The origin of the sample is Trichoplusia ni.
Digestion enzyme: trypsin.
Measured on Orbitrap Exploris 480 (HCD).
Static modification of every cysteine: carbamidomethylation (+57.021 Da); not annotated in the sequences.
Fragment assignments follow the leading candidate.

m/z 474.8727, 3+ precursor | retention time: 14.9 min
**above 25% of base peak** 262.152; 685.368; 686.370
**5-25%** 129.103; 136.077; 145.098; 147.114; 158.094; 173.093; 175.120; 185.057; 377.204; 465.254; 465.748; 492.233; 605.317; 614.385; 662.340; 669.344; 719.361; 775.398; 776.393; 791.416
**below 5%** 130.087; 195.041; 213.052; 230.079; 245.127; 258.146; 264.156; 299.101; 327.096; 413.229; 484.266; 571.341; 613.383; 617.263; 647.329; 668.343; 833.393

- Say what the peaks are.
  y1 +R 175.12
y3 +HT 413.23
y4 +A 484.27
y5 +Y 647.33
y7 +GE 833.39
b2 +TA 173.09
y1-NH3 158.09
a2 145.10
immonium Y 136.08

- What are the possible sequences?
  TAQECGEYAHTR
How sure: 99%